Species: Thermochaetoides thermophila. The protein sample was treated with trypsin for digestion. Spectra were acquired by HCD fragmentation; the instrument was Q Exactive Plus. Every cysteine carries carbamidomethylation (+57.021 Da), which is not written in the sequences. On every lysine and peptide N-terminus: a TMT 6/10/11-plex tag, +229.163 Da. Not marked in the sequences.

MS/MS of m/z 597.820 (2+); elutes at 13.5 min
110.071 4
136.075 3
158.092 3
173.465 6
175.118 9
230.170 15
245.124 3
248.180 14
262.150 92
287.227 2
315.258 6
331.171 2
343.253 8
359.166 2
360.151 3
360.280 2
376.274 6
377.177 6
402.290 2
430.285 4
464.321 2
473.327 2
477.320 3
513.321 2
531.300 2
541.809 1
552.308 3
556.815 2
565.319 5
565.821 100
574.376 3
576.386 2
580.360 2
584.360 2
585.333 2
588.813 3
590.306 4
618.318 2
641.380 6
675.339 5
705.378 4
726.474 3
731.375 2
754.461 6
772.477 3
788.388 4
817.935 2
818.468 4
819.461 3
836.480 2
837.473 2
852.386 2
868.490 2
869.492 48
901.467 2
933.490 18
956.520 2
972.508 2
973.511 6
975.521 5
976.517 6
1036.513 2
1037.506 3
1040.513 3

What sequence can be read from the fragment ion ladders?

The precursor m/z of 597.820 at charge 2+ translates to a neutral mass of 1193.625 Da.

The y series goes from the C-terminus, and its starting value is water plus a proton (19.018):
y1 175.118: +156.100 = R
y2 262.150: +87.032 = S
y3 377.177: +115.027 = a mass that would fit D
y(n) 618.318: +241.141 = a gap (could be L/I + Q, in either order)
y(n) 852.386: +234.068 = a gap (could be M(+15.99) + S, in either order)
End of the y ladder to MH+: 342.25 = L/I with the terminal +229.16

The b ions, taken from the N-terminus, build up from a proton (1.007):
b1 343.253: +342.246 = L/I with the terminal +229.16
b2 430.285: +87.032 = S
b(n) 705.378: +275.093 = a gap (could be M(+15.99) + Q, in either order)
b(n) 818.468: +113.090 = L/I
b(n) 933.490: +115.022 = a mass that would fit D
End of the b ladder to MH+ - H2O: 243.13 = a gap (could be R + S, in either order)

Between the cleavages of b 430.285 and y 618.318, by the precursor mass: 147.04 = M(+15.99)
Between the cleavages of b 705.378 and y 618.318, by the precursor mass: 128.06 = a gap (could be Q, or A + G, in either order)

So far the sequence reads LSM(ox)<128.06>L<115.022>SR, with masses in place of the unread parts. L = Leu or Ile.

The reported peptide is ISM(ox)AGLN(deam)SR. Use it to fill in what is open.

The gap of 128.06 is AG, calculated 128.059.
The gap of 115.022 is N(deam), calculated 115.027.
Total: 1193.628 Da calculated, 1193.625 Da from the precursor.

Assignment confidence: confident, 99%
Explained peaks:
| m/z | ion |
|---|---|
| 565.821 | prec-64^2+ |
| 262.150 | y2 |
| 869.492 | b7-64 |
| 933.490 | b7 |
| 230.170 | cleaved tag |
| 175.118 | y1 |
| 343.253 | b1 |
| 315.258 | a1 |
| 754.461 | b6-64 |
| 377.177 | y3 |
| 641.380 | b5-64 |
| 818.468 | b6 |
| 788.388 | y8-64 |
| 430.285 | b2 |
| 705.378 | b5 |
| 360.151 | y3-17 |
| 588.813 | prec-18^2+ |
| 245.124 | y2-17 |
| 158.092 | y1-17 |
| 402.290 | a2 |
| 956.520 | b8-64 |
| 852.386 | y8 |
| 618.318 | y6 |
| 584.360 | b4-64 |
| 359.166 | y3-18 |
| 513.321 | b3-64 |